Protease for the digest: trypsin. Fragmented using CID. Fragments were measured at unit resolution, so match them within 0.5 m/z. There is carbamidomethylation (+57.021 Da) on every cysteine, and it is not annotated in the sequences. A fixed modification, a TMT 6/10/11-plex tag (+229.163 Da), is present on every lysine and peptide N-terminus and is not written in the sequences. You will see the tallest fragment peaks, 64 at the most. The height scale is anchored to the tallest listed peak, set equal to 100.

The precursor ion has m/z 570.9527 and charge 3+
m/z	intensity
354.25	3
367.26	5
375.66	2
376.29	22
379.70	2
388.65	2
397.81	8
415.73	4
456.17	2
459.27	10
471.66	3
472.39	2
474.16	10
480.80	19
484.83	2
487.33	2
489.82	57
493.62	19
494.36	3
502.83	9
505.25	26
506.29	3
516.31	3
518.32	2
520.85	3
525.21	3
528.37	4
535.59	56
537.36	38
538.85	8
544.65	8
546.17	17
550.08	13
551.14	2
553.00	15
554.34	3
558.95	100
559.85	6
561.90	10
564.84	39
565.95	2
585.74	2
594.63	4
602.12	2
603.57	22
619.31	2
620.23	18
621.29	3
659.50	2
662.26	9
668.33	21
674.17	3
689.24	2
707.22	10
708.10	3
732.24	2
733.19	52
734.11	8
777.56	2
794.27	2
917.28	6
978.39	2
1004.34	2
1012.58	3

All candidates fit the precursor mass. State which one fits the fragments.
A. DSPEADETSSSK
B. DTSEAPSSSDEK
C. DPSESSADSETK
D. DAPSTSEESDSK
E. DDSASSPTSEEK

Answer: B
The number of matched b and y ions is 2 for A, 14 for B, 1 for C, 5 for D and 2 for E.

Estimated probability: 99%
Fragment assignments: {"y1": 376.29, "y2": 505.25, "y3": 620.23, "y4": 707.22, "y4++": 354.25, "y7": 978.39, "y7++": 489.82, "y8++": 525.21, "b4": 662.26, "b5": 733.19, "b6++": 415.73, "b7": 917.28, "b7++": 459.27, "b8": 1004.34, "b8++": 502.83, "b9++": 546.17, "b10++": 603.57, "b11++": 668.33, "y7-H2O++": 480.80, "b8-H2O++": 493.62, "b9-H2O++": 537.36, "prec-H2O+++": 564.84, "y2 isotope": 506.29, "y3 isotope": 621.29, "y4 isotope": 708.10, "b5 isotope": 734.11}